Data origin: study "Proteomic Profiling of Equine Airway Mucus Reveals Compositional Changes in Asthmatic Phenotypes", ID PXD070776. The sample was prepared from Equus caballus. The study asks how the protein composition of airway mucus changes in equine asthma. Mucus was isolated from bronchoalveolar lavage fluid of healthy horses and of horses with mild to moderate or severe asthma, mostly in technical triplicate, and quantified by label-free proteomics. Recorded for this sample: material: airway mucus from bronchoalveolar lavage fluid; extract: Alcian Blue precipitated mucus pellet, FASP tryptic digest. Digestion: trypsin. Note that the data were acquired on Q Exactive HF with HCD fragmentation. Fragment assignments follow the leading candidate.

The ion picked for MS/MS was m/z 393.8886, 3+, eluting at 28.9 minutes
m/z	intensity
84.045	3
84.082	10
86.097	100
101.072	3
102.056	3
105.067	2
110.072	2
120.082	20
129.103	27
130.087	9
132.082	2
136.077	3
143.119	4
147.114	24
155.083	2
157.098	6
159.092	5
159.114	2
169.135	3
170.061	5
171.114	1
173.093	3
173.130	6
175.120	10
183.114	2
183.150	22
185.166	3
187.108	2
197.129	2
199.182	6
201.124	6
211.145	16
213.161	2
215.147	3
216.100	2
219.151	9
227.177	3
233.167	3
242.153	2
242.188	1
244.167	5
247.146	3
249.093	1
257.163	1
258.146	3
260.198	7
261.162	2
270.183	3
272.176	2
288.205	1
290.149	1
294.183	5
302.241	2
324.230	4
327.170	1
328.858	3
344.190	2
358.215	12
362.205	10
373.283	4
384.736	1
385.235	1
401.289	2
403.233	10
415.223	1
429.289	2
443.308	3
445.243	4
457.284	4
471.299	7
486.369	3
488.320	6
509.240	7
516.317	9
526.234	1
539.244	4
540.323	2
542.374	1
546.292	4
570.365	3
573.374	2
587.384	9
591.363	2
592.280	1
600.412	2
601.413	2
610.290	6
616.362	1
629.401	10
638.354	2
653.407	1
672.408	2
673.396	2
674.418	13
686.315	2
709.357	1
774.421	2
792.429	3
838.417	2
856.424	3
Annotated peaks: 147.11 = y1, 362.21 = y3, 509.24 = y4, 610.29 = y5, 709.36 = y6, 856.42 = y7, 211.15 = b2, 324.23 = b3, 471.30 = b4, 570.37 = b5, 129.10 = y1-H2O, 130.09 = y1-NH3, 257.16 = y2-H2O, 258.15 = y2-NH3, 344.19 = y3-H2O, 173.09 = y3-NH3 2+, 445.24 = y4-CH4SO, 546.29 = y5-CH4SO, 592.28 = y5-H2O, 792.43 = y7-CH4SO, 838.42 = y7-H2O, 653.41 = b6-H2O, 183.15 = a2, 542.37 = a5, 173.13 = int. VT-CO, 183.11 = int. VT-H2O, 201.12 = int. VT, 216.10 = int. SQ, 219.15 = int. FV-CO, 233.17 = int. IF-CO, 247.15 = int. FV, 249.09 = int. TM[Oxidation], 261.16 = int. IF, 358.22 = int. PIF, 457.28 = int. PIFV, 84.05 = imm. Q-NH3, 84.08 = imm. K-NH3, 86.10 = imm. L/I, 101.07 = imm. Q, 120.08 = imm. F
Best match: IPIFVTM[Oxidation]SQK (0.99)
Elemental formula: C54H90N12O15S
Monoisotopic mass: 1178.6369 Da
Mass error: +6.0 ppm
Intensity explained: 63%
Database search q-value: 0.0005
Protein's organism: Equus caballus
Observed mass: 1178.644 Da
Residues the ladder does not order: I1-P2, S8-Q9